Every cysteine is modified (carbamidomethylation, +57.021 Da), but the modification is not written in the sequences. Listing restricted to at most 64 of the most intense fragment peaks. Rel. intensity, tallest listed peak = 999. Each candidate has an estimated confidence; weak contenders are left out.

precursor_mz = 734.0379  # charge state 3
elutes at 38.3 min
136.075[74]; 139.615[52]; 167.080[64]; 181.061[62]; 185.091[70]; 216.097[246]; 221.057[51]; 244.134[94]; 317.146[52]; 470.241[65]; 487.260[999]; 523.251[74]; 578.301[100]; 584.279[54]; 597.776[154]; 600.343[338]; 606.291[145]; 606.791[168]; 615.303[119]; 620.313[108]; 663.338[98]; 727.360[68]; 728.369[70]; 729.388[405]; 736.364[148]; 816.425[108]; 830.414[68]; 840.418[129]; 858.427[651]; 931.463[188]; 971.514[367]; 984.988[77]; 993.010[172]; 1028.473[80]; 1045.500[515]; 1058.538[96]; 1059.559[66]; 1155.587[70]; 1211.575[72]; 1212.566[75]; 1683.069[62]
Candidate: SQTFRPVDNPSLEELPTNR
Assignment confidence: 99%
Formula: C94H150N28O33; Monoisotopic mass: 2199.0920 Da; Cleavages seen: 12 of 18; From protein: C2H2-type domain-containing protein (lin-38, O45950); Location: 295-313; Taxon: Caenorhabditis elegans; Neutral mass: 2199.092 Da
Labelled peaks:
136.075[74] [unassigned]; 139.615[52] [unassigned]; 167.080[64] [int PS-H2O]; 181.061[62] [unassigned]; 185.091[70] [int PS]; 216.097[246] [b2]; 221.057[51] [unassigned]; 244.134[94] [y4++]; 317.146[52] [b3]; 470.241[65] [y4-NH3]; 487.260[999] [y4]; 523.251[74] [b9++]; 578.301[100] [y10++]; 584.279[54] [unassigned]; 597.776[154] [unassigned]; 600.343[338] [y5]; 606.291[145] [b11-H2O++]; 606.791[168] [b11-NH3++]; 615.303[119] [b11++]; 620.313[108] [b5]; 663.338[98] [b12-NH3++]; 727.360[68] [b13-H2O++]; 728.369[70] [prec-NH3+++]; 729.388[405] [y6]; 736.364[148] [b13++]; 816.425[108] [b7]; 830.414[68] [unassigned]; 840.418[129] [y7-H2O]; 858.427[651] [y7]; 931.463[188] [b8]; 971.514[367] [y8]; 984.988[77] [unassigned]; 993.010[172] [y17++]; 1028.473[80] [b9-NH3]; 1045.500[515] [b9]; 1058.538[96] [y9]; 1059.559[66] [unassigned]; 1155.587[70] [y10]; 1211.575[72] [b11-H2O]; 1212.566[75] [b11-NH3]; 1683.069[62] [unassigned]

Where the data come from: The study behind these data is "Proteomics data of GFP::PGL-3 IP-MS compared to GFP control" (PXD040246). In terms of species, the sample is from Caenorhabditis elegans. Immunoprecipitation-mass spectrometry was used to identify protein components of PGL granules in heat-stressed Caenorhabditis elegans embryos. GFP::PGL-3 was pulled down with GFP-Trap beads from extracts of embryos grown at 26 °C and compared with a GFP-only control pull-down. The digestion used trypsin. Data were collected with HCD fragmentation on Orbitrap Exploris 480.